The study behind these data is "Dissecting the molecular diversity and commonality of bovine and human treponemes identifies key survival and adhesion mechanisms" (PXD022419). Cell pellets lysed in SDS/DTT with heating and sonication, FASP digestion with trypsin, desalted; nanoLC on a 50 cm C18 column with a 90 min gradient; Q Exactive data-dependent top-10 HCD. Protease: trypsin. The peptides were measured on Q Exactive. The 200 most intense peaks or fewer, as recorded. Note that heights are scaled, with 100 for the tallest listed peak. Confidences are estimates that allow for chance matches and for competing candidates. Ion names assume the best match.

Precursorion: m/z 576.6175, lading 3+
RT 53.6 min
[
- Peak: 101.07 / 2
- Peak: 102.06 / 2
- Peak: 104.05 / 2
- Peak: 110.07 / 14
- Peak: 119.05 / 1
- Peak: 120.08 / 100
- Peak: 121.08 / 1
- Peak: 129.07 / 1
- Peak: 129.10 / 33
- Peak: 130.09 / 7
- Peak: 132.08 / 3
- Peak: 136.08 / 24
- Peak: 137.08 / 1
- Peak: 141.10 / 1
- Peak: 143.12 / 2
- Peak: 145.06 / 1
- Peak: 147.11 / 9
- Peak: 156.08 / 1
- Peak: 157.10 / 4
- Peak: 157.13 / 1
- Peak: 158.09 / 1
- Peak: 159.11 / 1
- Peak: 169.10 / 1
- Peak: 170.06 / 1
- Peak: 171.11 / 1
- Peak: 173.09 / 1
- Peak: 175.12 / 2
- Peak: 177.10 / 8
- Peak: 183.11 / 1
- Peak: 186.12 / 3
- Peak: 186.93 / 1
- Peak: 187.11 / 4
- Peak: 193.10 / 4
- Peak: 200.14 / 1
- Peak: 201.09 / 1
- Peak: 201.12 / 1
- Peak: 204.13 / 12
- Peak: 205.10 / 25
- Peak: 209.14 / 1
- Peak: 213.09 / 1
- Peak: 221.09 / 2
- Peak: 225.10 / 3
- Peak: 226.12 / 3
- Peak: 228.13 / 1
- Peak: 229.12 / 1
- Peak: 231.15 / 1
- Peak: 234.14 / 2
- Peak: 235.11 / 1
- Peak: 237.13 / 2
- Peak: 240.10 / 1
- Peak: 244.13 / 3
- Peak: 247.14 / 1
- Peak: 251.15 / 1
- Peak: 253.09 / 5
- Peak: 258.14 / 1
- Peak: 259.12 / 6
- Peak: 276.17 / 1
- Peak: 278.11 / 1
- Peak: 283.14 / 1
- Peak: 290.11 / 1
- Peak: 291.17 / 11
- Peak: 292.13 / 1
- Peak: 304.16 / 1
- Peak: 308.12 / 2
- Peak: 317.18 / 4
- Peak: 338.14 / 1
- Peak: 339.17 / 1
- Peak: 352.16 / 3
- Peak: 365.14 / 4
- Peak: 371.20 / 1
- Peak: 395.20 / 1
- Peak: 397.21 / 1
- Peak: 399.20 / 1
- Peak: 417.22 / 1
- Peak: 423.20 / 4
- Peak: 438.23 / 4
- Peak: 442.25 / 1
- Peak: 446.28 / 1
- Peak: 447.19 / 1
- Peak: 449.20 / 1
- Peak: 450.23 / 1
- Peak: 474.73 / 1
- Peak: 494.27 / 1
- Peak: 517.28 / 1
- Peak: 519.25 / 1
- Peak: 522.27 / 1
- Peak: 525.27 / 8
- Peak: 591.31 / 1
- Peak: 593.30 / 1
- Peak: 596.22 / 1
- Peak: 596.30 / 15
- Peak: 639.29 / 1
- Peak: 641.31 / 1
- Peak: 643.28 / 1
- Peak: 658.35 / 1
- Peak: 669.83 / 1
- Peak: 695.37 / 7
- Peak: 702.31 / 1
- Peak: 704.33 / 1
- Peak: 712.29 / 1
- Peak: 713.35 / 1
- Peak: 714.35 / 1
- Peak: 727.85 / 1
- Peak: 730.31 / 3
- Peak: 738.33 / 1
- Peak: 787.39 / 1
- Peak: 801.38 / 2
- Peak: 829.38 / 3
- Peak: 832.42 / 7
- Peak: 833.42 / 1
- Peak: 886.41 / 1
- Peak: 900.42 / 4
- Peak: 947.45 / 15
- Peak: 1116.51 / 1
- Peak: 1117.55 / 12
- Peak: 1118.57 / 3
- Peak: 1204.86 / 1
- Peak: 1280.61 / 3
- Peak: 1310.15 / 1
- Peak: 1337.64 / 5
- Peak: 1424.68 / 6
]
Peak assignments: 147.11 is y1, 204.13 is y2, 291.17 is y3, 438.23 is y4, 525.27 is y5, 596.30 is y6, 695.37 is y7, 832.42 is y8, 947.45 is y9, 1117.55 is y11, 1280.61 is y12, 1337.64 is y13, 1424.68 is y14, 205.10 is b2, 304.16 is b3, 129.10 is y1-H2O, 130.09 is y1-NH3, 186.12 is y2-H2O, 187.11 is y2-NH3, 522.27 is y10-NH3 2+, 704.33 is y14-NH3 2+, 177.10 is a2, 276.17 is a3, 143.12 is int GI-CO, 145.06 is int SG, 157.10 is int GV, 171.11 is int GI, 193.10 is int GY-CO, 201.12 is int ID-CO, 209.14 is int HV-CO, 221.09 is int GY, 225.10 is int DH-CO, 226.12 is int GVS-H2O, 229.12 is int ID, 235.11 is int SF, 237.13 is int HV, 244.13 is int GVS, 253.09 is int DH, 258.14 is int VAS, 278.11 is int GYG, 290.11 is int SGY-H2O, 292.13 is int FSG, 308.12 is int SGY, 352.16 is int DHV, 365.14 is int SGYG, 395.20 is int HVAS, 423.20 is int GIDH, 449.20 is int YGID, 110.07 is immonium H, 120.08 is immonium F, 136.08 is immonium Y, 121.08 is immonium F iso1, 137.08 is immonium Y iso1, 833.42 is y8 iso1
Suggested sequence: FGVSGYGIDHVASFSGK, probability 99%
PTMs: none
Molecular formula: C79H114N20O24
Theoretical neutral mass: 1726.8315 Da
Cleavages seen: 14 of 16
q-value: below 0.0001
Neutral mass: 1726.831 Da
Order taken from the database: F1-G2, G7-I8
Further peaks fit a co-eluting peptide: FKQDWQEEADKLESSLHSK/4 at m/z 577.03, with 234.14 is y2, 371.20 is y3, 519.25 is b4, 658.35 is y6, 787.39 is y7